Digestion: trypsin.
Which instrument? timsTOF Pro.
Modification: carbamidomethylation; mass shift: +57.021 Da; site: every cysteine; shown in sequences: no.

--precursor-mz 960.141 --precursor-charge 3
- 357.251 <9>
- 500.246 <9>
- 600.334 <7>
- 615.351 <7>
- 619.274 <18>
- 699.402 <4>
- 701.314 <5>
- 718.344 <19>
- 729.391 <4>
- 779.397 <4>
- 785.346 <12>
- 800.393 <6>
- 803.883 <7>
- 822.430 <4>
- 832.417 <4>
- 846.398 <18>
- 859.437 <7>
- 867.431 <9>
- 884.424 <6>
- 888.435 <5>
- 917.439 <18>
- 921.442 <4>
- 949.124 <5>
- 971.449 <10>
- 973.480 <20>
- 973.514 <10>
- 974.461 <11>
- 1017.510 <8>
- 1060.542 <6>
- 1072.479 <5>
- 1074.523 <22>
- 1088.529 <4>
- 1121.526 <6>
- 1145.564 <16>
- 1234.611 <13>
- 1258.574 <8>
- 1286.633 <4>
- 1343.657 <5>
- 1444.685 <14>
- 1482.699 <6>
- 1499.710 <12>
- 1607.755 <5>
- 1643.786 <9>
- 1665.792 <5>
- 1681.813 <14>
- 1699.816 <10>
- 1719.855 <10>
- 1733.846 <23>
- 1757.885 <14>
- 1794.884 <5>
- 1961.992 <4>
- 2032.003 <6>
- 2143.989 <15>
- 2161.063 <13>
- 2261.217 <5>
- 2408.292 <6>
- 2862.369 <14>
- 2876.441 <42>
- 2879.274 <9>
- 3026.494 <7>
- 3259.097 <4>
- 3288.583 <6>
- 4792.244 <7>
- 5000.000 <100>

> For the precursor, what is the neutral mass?
With 1.00728 as the proton mass, (m/z − 1.00728) × 3 = 2877.401 Da.

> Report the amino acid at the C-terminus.
That is lysine (K).

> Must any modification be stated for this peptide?
No modifications to list.

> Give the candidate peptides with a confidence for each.
FDIDQVQAGFISINNAATNCVDQPLK
How sure: 0.99

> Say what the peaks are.
1733.846	b16
1074.523	y9
973.480	y8
718.344	b6
846.398	b7
917.439	b8
619.274	b5
1145.564	y10
1757.885	y16
1444.685	y13
1234.611	b11
2161.063	y20
974.461	b9
357.251	y3
859.437	y7
600.334	y5
1121.526	b10
701.314	b6-NH3
1961.992	y18
699.402	y6
779.397	y14^2+

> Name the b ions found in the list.
b5, b6, b7, b8, b9, b10, b11 and b16.

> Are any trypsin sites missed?
Zero missed sites.